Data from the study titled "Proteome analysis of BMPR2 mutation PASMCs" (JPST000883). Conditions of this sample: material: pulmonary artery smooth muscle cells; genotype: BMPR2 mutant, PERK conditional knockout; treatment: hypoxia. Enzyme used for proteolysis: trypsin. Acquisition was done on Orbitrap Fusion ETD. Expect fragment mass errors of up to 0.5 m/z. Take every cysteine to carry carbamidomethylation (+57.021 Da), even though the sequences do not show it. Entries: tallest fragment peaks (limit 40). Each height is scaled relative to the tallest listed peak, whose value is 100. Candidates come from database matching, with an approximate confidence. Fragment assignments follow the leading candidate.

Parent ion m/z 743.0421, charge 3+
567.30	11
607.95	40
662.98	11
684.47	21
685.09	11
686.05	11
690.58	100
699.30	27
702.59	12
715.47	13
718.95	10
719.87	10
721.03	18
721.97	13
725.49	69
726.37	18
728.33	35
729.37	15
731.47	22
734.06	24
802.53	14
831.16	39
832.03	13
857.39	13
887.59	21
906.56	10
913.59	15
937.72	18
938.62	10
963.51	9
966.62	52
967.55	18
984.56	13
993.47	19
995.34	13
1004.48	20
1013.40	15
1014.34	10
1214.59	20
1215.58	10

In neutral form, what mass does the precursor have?
That works out to 2226.104 Da: (m/z − 1.00728) × 3.

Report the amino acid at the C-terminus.
Arginine (R)

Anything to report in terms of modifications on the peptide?
No modification to report.

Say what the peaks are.
728.33 -> y6, 857.39 -> y7 +E, 1004.48 -> y8 +F, 1214.59 -> y10 +PL, 607.95 -> y10++, 715.47 -> y12++ +SQ, 802.53 -> y14++ +SS, 831.16 -> y15++ +G, 887.59 -> y16++ +L, 966.62 -> y18++ +GT, 690.58 -> y19+++ +H, 567.30 -> b6, 1013.40 -> b11, 686.05 -> b14++ +PLF, 729.37 -> y6 isotope, 1014.34 -> b11 isotope, 1215.58 -> y10 isotope

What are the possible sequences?
* SAHGTLGSSSQPLFEPQAEKR (99%)